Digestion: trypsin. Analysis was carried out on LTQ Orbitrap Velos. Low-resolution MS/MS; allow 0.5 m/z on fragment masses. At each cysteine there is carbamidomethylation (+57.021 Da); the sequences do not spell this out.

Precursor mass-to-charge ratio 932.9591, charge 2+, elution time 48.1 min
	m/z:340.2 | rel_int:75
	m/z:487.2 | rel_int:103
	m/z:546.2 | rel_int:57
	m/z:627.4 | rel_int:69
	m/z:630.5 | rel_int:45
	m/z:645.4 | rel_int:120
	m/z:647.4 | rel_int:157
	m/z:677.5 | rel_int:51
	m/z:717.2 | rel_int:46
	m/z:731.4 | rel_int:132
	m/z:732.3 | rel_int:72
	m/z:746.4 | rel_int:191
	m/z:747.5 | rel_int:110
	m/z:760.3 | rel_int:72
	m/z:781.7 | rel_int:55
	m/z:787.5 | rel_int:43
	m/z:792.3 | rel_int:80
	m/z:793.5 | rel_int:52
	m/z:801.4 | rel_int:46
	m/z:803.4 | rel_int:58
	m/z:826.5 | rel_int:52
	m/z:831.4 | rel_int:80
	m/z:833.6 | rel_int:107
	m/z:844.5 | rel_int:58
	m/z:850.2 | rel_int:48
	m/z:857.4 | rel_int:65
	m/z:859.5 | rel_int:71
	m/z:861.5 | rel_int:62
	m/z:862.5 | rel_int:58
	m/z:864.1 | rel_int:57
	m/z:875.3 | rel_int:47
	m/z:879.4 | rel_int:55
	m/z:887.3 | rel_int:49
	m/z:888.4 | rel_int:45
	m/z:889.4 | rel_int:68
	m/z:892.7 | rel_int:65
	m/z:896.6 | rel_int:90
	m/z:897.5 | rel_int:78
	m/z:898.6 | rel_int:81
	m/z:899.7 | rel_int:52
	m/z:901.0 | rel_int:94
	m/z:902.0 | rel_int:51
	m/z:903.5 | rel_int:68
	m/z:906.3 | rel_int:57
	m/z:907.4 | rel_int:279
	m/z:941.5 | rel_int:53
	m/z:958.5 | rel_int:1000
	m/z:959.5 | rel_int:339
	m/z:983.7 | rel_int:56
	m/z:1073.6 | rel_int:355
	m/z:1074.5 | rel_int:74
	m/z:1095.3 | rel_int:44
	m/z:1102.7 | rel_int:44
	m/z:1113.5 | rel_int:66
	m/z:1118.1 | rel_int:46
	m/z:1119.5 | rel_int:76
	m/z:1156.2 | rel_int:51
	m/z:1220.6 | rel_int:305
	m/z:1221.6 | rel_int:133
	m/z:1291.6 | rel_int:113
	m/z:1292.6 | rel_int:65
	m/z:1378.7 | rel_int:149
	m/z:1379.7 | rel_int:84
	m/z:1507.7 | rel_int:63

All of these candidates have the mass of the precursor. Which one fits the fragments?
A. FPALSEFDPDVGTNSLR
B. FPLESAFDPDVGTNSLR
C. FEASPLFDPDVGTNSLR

Final answer: B, FPLESAFDPDVGTNSLR. Matches (b and y ions) = 11 for A, 15 for B and 11 for C.

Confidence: 0.99
Assignments:
340.2: b(3)-H2O
487.2: b(4)
546.2: a(5)
627.4: b(6)-H2O
645.4: b(6)
647.4: y(6)
746.4: y(7)
747.5: y(7) isotope
792.3: b(7)
793.5: b(7) isotope
844.5: y(8)-NH3
859.5: y(16) 2+
861.5: y(8)
879.4: a(8)
889.4: b(8)-H2O
907.4: b(8)
941.5: y(9)-NH3
958.5: y(9)
959.5: y(9) isotope
1073.6: y(10)
1074.5: y(10) isotope
1119.5: b(10)
1220.6: y(11)
1221.6: y(11) isotope
1291.6: y(12)
1292.6: y(12) isotope
1378.7: y(13)
1379.7: y(13) isotope
1507.7: y(14)